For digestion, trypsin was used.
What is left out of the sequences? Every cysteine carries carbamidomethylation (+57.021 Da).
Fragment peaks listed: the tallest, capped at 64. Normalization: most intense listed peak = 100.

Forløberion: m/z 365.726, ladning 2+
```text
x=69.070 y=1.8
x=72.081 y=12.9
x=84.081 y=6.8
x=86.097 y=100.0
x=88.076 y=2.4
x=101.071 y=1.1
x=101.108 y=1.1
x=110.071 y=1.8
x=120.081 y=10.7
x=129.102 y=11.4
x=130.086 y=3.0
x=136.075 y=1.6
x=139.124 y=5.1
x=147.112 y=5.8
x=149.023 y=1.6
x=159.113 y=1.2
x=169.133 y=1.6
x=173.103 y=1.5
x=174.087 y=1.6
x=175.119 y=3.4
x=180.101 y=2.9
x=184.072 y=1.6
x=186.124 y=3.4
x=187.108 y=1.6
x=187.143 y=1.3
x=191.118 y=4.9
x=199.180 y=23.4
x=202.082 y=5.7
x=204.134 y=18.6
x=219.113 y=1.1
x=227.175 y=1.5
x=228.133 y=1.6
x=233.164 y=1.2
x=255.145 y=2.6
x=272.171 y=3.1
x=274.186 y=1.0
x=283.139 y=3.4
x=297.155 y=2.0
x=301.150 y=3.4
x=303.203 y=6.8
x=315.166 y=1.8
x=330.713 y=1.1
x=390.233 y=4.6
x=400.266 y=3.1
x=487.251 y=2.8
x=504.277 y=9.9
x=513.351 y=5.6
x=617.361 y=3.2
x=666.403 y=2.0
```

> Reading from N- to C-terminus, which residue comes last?
The residue is lysine (K).

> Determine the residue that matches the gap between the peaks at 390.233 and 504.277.
Gap 114.044: asparagine (N), residue mass 114.043.

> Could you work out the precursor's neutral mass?
Take the m/z, subtract 1.00728, multiply what remains by 2, and you get 729.437 Da.

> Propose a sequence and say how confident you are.
1) LINSVGK - confident

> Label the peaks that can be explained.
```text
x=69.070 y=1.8 ?
x=72.081 y=12.9 immonium V
x=84.081 y=6.8 immonium K-NH3
x=86.097 y=100.0 immonium L/I
x=88.076 y=2.4 ?
x=101.071 y=1.1 ?
x=101.108 y=1.1 immonium K
x=110.071 y=1.8 ?
x=120.081 y=10.7 ?
x=129.102 y=11.4 y1-H2O
x=130.086 y=3.0 y1-NH3
x=136.075 y=1.6 ?
x=139.124 y=5.1 ?
x=147.112 y=5.8 y1
x=149.023 y=1.6 ?
x=159.113 y=1.2 ?
x=169.133 y=1.6 ?
x=173.103 y=1.5 ?
x=174.087 y=1.6 internal NS-CO
x=175.119 y=3.4 ?
x=180.101 y=2.9 ?
x=184.072 y=1.6 internal NS-H2O
x=186.124 y=3.4 y2-H2O
x=187.108 y=1.6 y2-NH3
x=187.143 y=1.3 ?
x=191.118 y=4.9 ?
x=199.180 y=23.4 a2
x=202.082 y=5.7 internal NS
x=204.134 y=18.6 y2
x=219.113 y=1.1 ?
x=227.175 y=1.5 b2
x=228.133 y=1.6 internal IN
x=233.164 y=1.2 ?
x=255.145 y=2.6 ?
x=272.171 y=3.1 ?
x=274.186 y=1.0 ?
x=283.139 y=3.4 internal NSV-H2O
x=297.155 y=2.0 internal INS-H2O
x=301.150 y=3.4 internal NSV
x=303.203 y=6.8 y3
x=315.166 y=1.8 internal INS
x=330.713 y=1.1 ?
x=390.233 y=4.6 y4
x=400.266 y=3.1 ?
x=487.251 y=2.8 y5-NH3
x=504.277 y=9.9 y5
x=513.351 y=5.6 ?
x=617.361 y=3.2 y6
x=666.403 y=2.0 ?
```

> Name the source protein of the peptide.
Alpha-1,4 glucan phosphorylase (A0A3Q0KNL7), residues 618 to 624.

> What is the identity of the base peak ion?
The peak at m/z 86.097 belongs to immonium L/I, i.e. the immonium ion of leucine or isoleucine.

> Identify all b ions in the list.
b2.

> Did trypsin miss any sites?
No missed cleavages.